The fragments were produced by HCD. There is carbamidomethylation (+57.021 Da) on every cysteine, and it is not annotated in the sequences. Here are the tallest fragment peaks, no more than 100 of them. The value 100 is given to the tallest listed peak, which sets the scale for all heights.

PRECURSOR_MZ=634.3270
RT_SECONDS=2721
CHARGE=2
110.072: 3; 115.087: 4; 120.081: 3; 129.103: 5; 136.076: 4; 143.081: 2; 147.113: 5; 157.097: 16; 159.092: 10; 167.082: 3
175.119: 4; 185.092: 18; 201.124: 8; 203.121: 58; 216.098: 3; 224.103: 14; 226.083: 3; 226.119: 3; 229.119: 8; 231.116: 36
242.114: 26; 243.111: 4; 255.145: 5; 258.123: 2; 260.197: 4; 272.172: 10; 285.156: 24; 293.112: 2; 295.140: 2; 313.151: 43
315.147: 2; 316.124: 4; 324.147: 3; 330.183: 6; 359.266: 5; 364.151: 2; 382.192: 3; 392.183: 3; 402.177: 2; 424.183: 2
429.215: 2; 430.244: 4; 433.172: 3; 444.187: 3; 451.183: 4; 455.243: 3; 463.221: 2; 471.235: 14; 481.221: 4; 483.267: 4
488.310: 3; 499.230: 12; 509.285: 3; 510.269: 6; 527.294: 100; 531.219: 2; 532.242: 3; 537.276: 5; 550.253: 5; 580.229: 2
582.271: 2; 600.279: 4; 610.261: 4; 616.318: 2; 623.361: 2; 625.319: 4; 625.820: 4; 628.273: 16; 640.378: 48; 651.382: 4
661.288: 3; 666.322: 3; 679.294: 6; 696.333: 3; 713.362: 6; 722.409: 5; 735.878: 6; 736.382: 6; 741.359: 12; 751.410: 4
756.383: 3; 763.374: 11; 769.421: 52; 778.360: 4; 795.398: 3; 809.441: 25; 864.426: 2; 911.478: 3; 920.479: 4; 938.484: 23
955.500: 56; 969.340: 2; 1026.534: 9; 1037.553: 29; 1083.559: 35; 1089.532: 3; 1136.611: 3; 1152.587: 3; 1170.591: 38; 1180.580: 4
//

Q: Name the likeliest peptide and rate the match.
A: PSGAWELPGTPR (0.99)

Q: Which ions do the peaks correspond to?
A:
  175.119 y1
  272.172 y2
  430.244 y4
  527.294 y5
  640.378 y6
  769.421 y7
  955.500 y8
  1026.534 y9
  1083.559 y10
  1170.591 y11
  185.092 b2
  242.114 b3
  313.151 b4
  499.230 b5
  628.273 b6
  741.359 b7
  255.145 y2-NH3
  509.285 y5-H2O
  510.269 y5-NH3
  751.410 y7-H2O
  1152.587 y11-H2O
  167.082 b2-H2O
  224.103 b3-H2O
  295.140 b4-H2O
  481.221 b5-H2O
  610.261 b6-H2O
  157.097 a2
  285.156 a4
  471.235 a5
  600.279 a6
  713.362 a7
  625.319 precursor-H2O++
  216.098 internal SGA
  258.123 internal AW
  315.147 internal GAW
  402.177 internal SGAW
  429.215 internal WEL
  444.187 internal GAWE
  159.092 Imm-W
  625.820 precursor-H2O++ isotope